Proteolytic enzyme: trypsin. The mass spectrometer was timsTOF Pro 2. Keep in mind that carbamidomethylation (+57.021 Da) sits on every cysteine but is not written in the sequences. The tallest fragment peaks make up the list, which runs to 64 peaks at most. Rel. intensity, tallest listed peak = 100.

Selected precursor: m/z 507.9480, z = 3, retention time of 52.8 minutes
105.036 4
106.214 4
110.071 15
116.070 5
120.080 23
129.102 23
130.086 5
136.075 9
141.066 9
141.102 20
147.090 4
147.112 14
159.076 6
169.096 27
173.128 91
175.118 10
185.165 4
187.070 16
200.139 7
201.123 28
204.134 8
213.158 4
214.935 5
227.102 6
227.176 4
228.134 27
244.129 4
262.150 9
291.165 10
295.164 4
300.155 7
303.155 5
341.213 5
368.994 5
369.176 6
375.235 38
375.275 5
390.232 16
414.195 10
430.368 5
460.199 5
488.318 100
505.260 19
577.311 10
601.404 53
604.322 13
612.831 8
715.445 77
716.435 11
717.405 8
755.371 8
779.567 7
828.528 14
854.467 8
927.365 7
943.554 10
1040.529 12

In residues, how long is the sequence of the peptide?
15 residues in total.

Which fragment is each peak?
147.112 y1 | 204.134 y2 | 291.165 y3 | 390.232 y4 | 505.260 y5 | 604.322 y6 | 717.405 y7 | 854.467 y8 | 1040.529 y10 | 577.311 y11^2+ | 612.831 y12^2+ | 201.123 b2 | 129.102 y1-H2O | 130.086 y1-NH3 | 244.129 y5-H2O^2+ | 173.128 a2 | 110.071 Imm-H

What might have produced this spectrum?
#1 SLPALGEHLVDVSGK - 99%
Apparently also in the isolation window: ADLNIIISR/2 at m/z 507.80, with 175.118 y1 | 187.070 b2 | 262.150 y2 | 300.155 b3 | 375.235 y3 | 414.195 b4 | 488.318 y4 | 601.404 y5 | 715.445 y6 | 828.528 y7 | 943.554 y8